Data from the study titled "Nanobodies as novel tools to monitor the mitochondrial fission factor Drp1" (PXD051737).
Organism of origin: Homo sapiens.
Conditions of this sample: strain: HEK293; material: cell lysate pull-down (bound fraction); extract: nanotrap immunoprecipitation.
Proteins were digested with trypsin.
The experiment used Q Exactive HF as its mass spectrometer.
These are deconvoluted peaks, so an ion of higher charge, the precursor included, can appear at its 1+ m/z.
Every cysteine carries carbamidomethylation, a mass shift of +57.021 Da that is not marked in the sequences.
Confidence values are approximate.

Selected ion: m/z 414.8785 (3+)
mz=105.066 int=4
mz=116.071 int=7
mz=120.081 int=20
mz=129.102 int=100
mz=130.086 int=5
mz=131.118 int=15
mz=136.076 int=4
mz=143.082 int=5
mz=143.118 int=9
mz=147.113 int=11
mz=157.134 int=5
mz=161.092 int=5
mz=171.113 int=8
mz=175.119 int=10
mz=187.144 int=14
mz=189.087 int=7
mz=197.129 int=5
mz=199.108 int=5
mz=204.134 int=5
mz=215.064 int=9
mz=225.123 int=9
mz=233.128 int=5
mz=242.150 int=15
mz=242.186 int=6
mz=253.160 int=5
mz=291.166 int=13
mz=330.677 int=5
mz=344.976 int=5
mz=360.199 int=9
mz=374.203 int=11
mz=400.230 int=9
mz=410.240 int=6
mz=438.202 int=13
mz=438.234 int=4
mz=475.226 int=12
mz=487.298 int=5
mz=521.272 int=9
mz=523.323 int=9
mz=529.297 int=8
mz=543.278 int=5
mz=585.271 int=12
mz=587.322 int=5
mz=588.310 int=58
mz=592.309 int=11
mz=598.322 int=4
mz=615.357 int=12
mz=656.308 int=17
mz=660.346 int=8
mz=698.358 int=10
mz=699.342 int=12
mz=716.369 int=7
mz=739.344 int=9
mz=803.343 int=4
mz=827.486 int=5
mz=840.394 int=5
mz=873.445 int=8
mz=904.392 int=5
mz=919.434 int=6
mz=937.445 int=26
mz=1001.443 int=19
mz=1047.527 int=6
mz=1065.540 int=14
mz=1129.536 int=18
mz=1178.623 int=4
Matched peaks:
* 147.11 = y1 +K
* 204.13 = y2 +G
* 291.17 = y3 +S
* 438.20 = y4 +M[+15.9949]
* 585.27 = y5 +F
* 656.31 = y6 +A
* 803.34 = y7 +M[+15.9949]
* 904.39 = y8 +T
* 1001.44 = y9 +P
* 1129.54 = y10 +K
* 242.19 = b2 +LK
* 587.32 = b5 +PTM[+15.9949]
* 129.10 = y1-18
* 130.09 = y1-17
* 374.20 = y4-64
* 521.27 = y5-64
* 592.31 = y6-64
* 739.34 = y7-64
* 840.39 = y8-64
* 937.45 = y9-64
* 1065.54 = y10-64
* 523.32 = b5-64
* 120.08 = imm(F)
Assignment: LKPTM[+15.9949]AFM[+15.9949]SGK, 99%
Formula: C54H91N13O16S2; Theoretical neutral mass: 1241.6148 Da; Intensity explained: 50%; Backbone bonds with an ion: 10 of 10; Protein's organism: Homo sapiens; Residues the ladder does not order: none